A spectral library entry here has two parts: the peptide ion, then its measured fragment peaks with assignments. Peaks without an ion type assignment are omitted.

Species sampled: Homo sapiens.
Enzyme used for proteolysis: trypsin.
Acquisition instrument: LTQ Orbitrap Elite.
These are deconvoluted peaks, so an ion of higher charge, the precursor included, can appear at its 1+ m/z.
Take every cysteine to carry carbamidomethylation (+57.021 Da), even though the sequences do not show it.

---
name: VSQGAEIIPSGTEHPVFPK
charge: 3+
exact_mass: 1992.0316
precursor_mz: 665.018
mz_values: [129.0659,129.1026,159.1127,186.0869,187.1085,201.0871,215.1387,216.0981,243.1332,244.1658,258.1083,273.1187,297.1561,344.1562,371.1919,391.2342,443.2221,554.2576,587.3569,685.3532,724.4142,1011.5227,1098.5594,1177.5936,1195.6108,1308.6931,1550.8262,1678.8925,1788.9302]
intensity_values: [24,12,29,15,23,19,15,43,35,67,47,24,29,15,108,20,13,11,63,11,21,16,20,52,999,185,23,37,137]
ion: ["int. GA","y1-H2O","a2","int. QG","b2","int. AE","int. EI-CO","int. SQ","int. EI","y2","int. GAE","int. SQG","b3-H2O","int. SQGA","int. GAEI","y3","b5","b6-H2O","y5","b7","y6","y9","y10","y11-H2O","y11","y12","y14","y16","y17-H2O"]
Probability correct: 99%